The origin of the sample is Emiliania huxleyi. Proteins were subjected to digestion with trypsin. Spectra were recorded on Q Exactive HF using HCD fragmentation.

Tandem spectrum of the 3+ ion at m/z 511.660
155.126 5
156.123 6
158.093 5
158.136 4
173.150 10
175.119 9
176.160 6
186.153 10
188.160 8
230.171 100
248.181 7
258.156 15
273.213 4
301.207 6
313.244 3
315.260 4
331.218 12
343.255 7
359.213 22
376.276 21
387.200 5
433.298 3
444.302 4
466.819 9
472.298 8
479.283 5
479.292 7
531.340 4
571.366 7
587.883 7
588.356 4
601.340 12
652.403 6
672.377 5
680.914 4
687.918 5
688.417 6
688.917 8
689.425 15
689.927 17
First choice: [TMT6plex]-ELEAQK[TMT6plex]K[TMT6plex]
Confidence: secure
Runners-up: -
Molecular formula: C60[13C]12H124N13[15N]3O19; Calculated mass: 1531.9542 Da; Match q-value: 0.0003; Protein: ATP synthase subunit b', chloroplastic (atpF2, Q4G3A0); Position in protein: 129-135; Protein's organism: Emiliania huxleyi; Measured neutral mass: 1531.958 Da
Peak assignments:
mz,ion
230.17,intact tag
331.22,a1
359.21,b1
376.28,y1
444.30,a2
466.82,y4^2
472.30,b2
531.34,y5^2
587.88,y6^2
601.34,b3
672.38,b4